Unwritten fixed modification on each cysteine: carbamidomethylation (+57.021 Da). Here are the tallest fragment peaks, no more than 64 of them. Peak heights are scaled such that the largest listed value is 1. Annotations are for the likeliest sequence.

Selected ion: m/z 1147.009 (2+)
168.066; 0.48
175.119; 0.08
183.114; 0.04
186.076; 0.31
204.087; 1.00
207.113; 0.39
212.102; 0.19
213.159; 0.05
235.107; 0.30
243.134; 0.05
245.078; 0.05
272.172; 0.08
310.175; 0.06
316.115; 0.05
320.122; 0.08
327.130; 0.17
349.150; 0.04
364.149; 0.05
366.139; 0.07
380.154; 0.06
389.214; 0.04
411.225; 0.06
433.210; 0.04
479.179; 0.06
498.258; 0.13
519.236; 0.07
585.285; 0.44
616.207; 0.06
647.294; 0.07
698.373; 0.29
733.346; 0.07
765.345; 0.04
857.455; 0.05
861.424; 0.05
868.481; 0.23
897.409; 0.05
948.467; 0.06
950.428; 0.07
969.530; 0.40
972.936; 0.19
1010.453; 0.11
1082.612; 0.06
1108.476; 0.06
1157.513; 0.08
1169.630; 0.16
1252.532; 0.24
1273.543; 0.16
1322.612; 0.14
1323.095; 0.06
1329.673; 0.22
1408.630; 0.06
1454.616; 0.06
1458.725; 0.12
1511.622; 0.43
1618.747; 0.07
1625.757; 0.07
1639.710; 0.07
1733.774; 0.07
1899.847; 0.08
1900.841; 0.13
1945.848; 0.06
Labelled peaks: [(207.113, "a2"), (235.107, "b2"), (310.175, "y2"), (327.130, "int(PND)"), (349.150, "b3"), (411.225, "y3"), (498.258, "y4"), (585.285, "y5"), (616.207, "int(PNDCE)"), (698.373, "y6"), (868.481, "y8"), (969.530, "y9"), (972.936, "y17 2+"), (1082.612, "y10"), (1169.630, "y11"), (1329.673, "y12"), (1458.725, "y13"), (1618.747, "y14"), (1733.774, "y15")]
Top hit: AYNPNDCECSITGIISSTYK, 99%
Formula: C96H149N25O36S2; Calculated mass: 2292.0038 Da; Backbone bonds with an ion: 15 of 19; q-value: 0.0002; Source protein: Chitin-binding type-2 domain-containing protein (DPMN_012693, A0A9D4N697); Protein positions: 186-205; Species: Dreissena polymorpha
Likely co-fragmented peptide: YAEDFGLVLEECNPYKGSDGSCSTLQSCPR (3+, m/z 1147.18): y1 175.119, y2 272.172, b3 364.149, b4 479.179, y4 519.236, y5 647.294, y7 861.424, y14 1511.622, y15 1639.710, y17 1899.847

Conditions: The sample is from Dreissena polymorpha. Cleavage enzyme: trypsin. What were the spectra measured on? Q Exactive HF.